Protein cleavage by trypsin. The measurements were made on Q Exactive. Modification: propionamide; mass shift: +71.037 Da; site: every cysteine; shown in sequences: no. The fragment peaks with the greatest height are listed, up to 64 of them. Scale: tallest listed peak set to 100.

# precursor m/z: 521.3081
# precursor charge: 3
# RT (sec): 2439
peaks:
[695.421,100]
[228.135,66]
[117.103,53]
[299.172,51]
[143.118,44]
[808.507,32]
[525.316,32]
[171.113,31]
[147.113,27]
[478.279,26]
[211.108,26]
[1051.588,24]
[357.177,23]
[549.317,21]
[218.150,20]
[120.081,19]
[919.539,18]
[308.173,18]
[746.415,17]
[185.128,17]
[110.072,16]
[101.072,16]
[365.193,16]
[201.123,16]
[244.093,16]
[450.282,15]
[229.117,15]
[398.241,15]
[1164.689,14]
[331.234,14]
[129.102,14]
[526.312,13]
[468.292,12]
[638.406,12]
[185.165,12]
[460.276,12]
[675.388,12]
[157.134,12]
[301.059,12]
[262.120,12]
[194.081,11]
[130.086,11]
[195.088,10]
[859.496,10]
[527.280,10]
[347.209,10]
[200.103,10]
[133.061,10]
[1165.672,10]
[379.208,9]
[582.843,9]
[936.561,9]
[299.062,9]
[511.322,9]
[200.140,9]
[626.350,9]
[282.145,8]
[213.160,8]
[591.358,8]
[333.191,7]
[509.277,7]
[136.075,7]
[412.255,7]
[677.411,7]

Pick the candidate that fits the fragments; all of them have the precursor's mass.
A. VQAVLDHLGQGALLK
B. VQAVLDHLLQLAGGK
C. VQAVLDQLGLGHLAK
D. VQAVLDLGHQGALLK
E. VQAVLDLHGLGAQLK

C fits best. Matched ions (b and y): 10 for A, 10 for B, 17 for C, 10 for D and 10 for E.

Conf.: 0.99
Labelled peaks: imm(Q) (101.072); imm(H) (110.072); y(1)-H2O (129.102); y(1)-NH3 (130.086); int. AV-CO (143.118); y(1) (147.113); int. LA-CO (157.134); int. AV (171.113); int. LA (185.128); int. VL-CO (185.165); int. GH (195.088); int. QA (200.103); a(2) (200.140); y(2)-NH3 (201.123); b(2)-NH3 (211.108); int. VL (213.160); y(2) (218.150); b(2) (228.135); int. LD (229.117); int. DQ (244.093); b(3)-NH3 (282.145); b(3) (299.172); int. LGH (308.173); y(3) (331.234); int. LDQ (357.177); int. GLGH (365.193); int. GHLA (379.208); b(4) (398.241); int. QAVL (412.255); y(4)-H2O (450.282); y(9)-NH3(2+) (460.276); y(4) (468.292); b(5) (511.322); y(5) (525.316); y(11)(2+) (582.843); b(6) (626.350); y(6) (638.406); y(7) (695.421); y(8) (808.507); y(9)-NH3 (919.539); y(9) (936.561); y(10) (1051.588); y(11) (1164.689)